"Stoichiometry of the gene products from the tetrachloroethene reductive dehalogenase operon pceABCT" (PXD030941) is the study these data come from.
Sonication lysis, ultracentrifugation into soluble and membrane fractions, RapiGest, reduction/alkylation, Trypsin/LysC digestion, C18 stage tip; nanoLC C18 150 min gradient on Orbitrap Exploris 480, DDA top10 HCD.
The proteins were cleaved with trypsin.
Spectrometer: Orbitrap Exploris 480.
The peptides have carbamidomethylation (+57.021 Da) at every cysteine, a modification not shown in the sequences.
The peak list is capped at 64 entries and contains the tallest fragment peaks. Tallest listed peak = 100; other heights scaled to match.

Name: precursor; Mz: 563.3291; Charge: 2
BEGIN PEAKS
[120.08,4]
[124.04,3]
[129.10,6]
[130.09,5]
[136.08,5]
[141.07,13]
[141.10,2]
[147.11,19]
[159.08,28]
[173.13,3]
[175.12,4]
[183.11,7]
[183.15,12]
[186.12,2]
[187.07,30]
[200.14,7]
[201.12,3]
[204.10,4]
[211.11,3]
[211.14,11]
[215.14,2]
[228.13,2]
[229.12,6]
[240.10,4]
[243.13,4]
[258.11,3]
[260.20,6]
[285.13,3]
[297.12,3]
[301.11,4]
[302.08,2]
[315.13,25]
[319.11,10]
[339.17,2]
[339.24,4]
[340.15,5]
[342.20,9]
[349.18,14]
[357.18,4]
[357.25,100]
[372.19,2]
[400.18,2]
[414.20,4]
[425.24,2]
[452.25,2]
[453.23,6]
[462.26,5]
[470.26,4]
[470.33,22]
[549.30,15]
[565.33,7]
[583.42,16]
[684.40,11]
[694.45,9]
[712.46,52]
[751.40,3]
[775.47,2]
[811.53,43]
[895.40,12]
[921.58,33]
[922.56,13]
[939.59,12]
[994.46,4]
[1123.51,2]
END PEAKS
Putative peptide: GEQVELLPIK (confidence 0.99)
Modifications: none | Chemical formula: C51H88N12O16 | Mass error: -0.4 ppm | Matched intensity: 76% | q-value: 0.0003 | Residues the ladder does not order: G1-E2
Peak annotations:
- y1-H2O, 129.10
- y1-NH3, 130.09
- y1, 147.11
- a2, 159.08
- internal LP-CO, 183.15
- b2, 187.07
- internal QV-CO, 200.14
- internal VE-CO, 201.12
- internal VE-H2O, 211.11
- internal LP, 211.14
- internal EL-CO, 215.14
- internal QV, 228.13
- internal VE, 229.12
- internal EQ-H2O, 240.10
- internal EL, 243.13
- internal EQ, 258.11
- y2, 260.20
- b3-H2O, 297.12
- b3, 315.13
- internal EQV-H2O, 339.17
- y3-H2O, 339.24
- internal VEL, 342.20
- internal EQV, 357.18
- y3, 357.25
- b4, 414.20
- internal QVEL, 470.26
- y4, 470.33
- y5, 583.42
- y6-H2O, 694.45
- y6, 712.46
- b7-H2O, 751.40
- y7, 811.53
- y8-H2O, 921.58
- y8-NH3, 922.56
- y8, 939.59